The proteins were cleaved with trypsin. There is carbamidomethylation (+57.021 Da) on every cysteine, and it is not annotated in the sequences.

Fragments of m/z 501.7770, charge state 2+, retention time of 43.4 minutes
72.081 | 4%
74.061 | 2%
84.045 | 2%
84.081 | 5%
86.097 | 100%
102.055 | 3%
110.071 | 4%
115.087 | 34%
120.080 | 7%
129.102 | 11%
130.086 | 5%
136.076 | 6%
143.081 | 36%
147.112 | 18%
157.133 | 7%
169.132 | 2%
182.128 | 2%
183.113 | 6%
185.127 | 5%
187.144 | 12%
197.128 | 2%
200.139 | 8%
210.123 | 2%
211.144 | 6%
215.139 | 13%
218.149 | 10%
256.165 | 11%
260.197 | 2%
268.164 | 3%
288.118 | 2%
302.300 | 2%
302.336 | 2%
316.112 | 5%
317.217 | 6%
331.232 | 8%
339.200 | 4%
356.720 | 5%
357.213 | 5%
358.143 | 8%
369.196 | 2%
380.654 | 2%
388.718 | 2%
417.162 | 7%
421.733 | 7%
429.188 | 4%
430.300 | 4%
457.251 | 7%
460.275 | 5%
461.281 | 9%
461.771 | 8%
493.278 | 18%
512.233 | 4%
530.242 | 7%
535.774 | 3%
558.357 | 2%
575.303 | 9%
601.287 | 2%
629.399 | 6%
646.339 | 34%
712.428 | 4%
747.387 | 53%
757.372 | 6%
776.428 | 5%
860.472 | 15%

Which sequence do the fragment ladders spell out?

The precursor's neutral mass is 1001.539 Da, given m/z 501.7770 and charge 2+.

The y series is read from the C-terminus and starts from water plus a proton (19.018):
y1 147.112: +128.094 = K
y2 218.149: +71.037 = A
y3 331.232: +113.083 = L/I
y4 460.275: +129.043 = E
y5 575.303: +115.028 = D
y6 646.339: +71.036 = A
y7 747.387: +101.048 = T
y8 860.472: +113.085 = L/I
Remainder from the last y ion to MH+: 142.07 = possibly A + A

b series, reading in from the N-terminus, initial value a proton (1.007):
b2 143.081: +142.074 = possibly A + A
b3 256.165: +113.084 = L/I
b4 357.213: +101.048 = T

Partial sequence: {142.074}LTADELAK. Each L may be isoleucine.

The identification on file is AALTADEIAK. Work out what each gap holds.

- AA: calculated 142.074, observed 142.074
Whole peptide: calculated 1001.539 Da, measured 1001.539.

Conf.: almost certain, 99%
Peak identities: 74.06: imm. T, 84.05: imm. E-H2O, 84.08: imm. K-NH3, 86.10: imm. L/I, 102.06: imm. E, 115.09: a2, 129.10: y1-H2O, 130.09: y1-NH3, 143.08: b2, 147.11: y1, 157.13: internal-AL-CO, 185.13: internal-AL, 187.14: internal-LT-CO, 197.13: internal-LT-H2O, 200.14: y2-H2O, 215.14: internal-LT, 218.15: y2, 256.17: b3, 288.12: internal-TAD, 316.11: internal-ADE, 331.23: y3, 339.20: b4-H2O, 357.21: b4, 417.16: internal-TADE, 421.73: y8-H2O 2+, 457.25: y9-H2O 2+, 460.28: y4, 575.30: y5, 646.34: y6, 747.39: y7, 860.47: y8